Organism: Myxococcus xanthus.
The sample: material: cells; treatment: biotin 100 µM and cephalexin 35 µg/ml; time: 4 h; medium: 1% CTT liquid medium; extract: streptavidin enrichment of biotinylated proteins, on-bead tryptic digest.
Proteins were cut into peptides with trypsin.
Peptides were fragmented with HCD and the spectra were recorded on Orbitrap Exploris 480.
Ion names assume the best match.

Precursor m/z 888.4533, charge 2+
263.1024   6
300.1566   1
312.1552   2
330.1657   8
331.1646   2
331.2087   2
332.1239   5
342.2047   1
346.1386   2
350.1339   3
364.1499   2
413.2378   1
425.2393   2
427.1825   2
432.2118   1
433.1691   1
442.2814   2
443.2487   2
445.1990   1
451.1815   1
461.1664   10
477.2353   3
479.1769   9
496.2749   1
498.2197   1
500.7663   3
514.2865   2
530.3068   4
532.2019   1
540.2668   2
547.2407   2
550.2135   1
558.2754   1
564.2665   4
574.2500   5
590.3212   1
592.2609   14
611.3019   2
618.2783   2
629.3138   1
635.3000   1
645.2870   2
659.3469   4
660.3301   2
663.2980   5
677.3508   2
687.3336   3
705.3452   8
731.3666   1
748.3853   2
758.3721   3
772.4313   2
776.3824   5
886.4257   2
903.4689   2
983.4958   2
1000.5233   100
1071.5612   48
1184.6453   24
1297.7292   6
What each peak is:
1000.5233	y9
1071.5612	y10
1184.6453	y11
592.2609	b5
461.1664	b4-H2O
479.1769	b4
705.3452	b6
330.1657	SEL internal
1297.7292	y12
263.1024	b2
574.2500	b5-H2O
776.3824	b7
332.1239	b3-H2O
564.2665	a5
659.3469	y6
530.3068	y5
350.1339	b3
758.3721	b7-H2O
687.3336	b6-H2O
500.7663	y9(2+)
477.2353	FSEL internal
312.1552	SEL-H2O internal
772.4313	y7
364.1499	FSE internal
443.2487	SELL internal
346.1386	FSE-H2O internal
903.4689	y8
677.3508	a6
983.4958	y9-NH3
331.2087	y3
748.3853	a7
451.1815	a4
Candidate: DFSELLAPMLEAQGVR, probability 99%
Mods: none; Chemical formula: C78H126N20O25S; Explained intensity: 87%; Bond coverage: 11 of 15; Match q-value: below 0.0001; Order taken from the database: D1-F2, A12-Q13, G14-R16